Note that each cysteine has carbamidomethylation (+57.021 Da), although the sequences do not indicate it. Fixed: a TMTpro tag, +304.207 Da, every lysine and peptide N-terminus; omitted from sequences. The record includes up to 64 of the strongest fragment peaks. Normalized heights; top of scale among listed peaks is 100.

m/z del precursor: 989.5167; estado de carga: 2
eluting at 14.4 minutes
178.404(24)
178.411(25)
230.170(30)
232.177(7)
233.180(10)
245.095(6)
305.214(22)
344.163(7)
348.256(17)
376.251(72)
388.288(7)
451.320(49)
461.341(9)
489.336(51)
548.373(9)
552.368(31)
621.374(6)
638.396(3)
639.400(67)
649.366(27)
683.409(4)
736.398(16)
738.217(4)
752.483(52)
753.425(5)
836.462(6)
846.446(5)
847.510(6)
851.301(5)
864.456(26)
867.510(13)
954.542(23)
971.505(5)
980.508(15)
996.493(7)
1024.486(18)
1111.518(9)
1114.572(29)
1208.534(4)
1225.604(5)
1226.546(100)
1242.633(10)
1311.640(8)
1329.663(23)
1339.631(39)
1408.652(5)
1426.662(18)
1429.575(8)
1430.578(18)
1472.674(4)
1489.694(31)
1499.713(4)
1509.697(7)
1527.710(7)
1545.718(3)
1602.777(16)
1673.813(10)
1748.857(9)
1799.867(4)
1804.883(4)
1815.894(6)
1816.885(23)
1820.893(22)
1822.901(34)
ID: AICSQCSDISTK
Reliability: firm
Modified residues: only the fixed ones
Chemical formula: C69[13C]14H142N18[15N]4O28S2
Theoretical neutral mass: 1977.0156 Da
Precursor error: +1.6 ppm
Matched intensity: 74%
Backbone bonds with an ion: 11 of 11
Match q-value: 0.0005
Taxon: Homo sapiens
Specificity: one end was not made by the enzyme
Residues whose order the peaks leave open: none
Peak labels: 305.214 tag ion, 348.256 a1, 376.251 b1, 451.320 y1, 461.341 a2, 489.336 b2, 552.368 y2, 621.374 a3, 639.400 y3, 649.366 b3, 736.398 b4, 752.483 y4, 836.462 a5, 846.446 b5-H2O, 864.456 b5, 867.510 y5, 954.542 y6, 980.508 p-H2O^2, 996.493 a6, 1024.486 b6, 1111.518 b7, 1114.572 y7, 1208.534 b8-H2O, 1225.604 y8-NH3, 1226.546 b8, 1242.633 y8, 1311.640 a9, 1329.663 y9, 1339.631 b9, 1408.652 b10-H2O, 1426.662 b10, 1472.674 y10-NH3, 1489.694 y10, 1499.713 a11, 1509.697 b11-H2O, 1527.710 b11, 1602.777 y11

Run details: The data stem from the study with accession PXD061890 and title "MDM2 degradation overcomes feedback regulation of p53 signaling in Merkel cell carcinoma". Sample source (organism): Homo sapiens. Enzyme used for proteolysis: trypsin. The measurements used Orbitrap Fusion Lumos as the mass spectrometer and HCD for fragmentation.